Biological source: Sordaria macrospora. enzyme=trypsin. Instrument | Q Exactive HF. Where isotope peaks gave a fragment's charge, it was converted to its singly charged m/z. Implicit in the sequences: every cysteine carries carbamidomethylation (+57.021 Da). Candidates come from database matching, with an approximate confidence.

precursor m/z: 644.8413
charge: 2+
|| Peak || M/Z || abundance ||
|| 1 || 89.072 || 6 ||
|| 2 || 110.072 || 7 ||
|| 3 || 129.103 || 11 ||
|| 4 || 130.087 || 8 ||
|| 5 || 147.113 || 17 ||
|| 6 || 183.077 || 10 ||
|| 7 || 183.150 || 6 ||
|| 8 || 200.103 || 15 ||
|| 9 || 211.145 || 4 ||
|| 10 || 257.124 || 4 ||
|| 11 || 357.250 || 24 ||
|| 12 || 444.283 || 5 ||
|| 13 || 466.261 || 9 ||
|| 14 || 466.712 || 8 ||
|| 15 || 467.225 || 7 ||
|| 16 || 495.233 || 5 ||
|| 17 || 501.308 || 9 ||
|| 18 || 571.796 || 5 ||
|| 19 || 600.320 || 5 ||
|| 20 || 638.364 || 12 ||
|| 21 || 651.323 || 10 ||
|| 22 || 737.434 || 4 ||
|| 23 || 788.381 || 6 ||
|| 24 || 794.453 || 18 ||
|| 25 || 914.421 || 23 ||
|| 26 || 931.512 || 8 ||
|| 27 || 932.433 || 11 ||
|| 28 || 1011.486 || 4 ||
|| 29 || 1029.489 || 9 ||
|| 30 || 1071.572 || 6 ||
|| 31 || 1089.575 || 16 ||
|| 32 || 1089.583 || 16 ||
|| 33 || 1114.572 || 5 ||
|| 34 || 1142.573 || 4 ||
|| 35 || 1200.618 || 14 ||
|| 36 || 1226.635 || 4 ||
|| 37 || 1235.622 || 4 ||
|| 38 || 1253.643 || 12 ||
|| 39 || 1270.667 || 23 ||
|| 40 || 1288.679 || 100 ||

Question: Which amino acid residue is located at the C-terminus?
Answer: The residue is lysine (K).

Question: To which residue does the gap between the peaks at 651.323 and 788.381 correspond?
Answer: The separation is 137.058, consistent with histidine (H) at residue mass 137.059.

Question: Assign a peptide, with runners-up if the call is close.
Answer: {"AQGTHGVHGSPLK": "99%"}

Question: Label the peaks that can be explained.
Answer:
y1: 147.113
y3: 357.250
y4: 444.283
y5: 501.308
y6: 638.364
y7: 737.434
y8: 794.453
y9: 931.512
y9²⁺: 466.261
y11: 1089.583
b2: 200.103
b3: 257.124
b5: 495.233
b7: 651.323
b8: 788.381
b10: 932.433
b11: 1029.489
b12: 1142.573
b12²⁺: 571.796
y1-H2O: 129.103
y1-NH3: 130.087
y11-H2O: 1071.572
y12-NH3: 1200.618
y12-H2O²⁺: 600.320
b2-NH3: 183.077
b10-H2O: 914.421
b11-H2O: 1011.486
a12: 1114.572
precursor: 1288.679
internal PL-CO: 183.150
internal PL: 211.145
immonium H: 110.072

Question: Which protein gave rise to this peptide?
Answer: Transketolase (SMACR_04018, A0A8S8ZPE7), residues 258 to 270.

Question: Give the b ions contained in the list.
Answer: b2, b3, b5, b7, b8, b10, b11 and b12.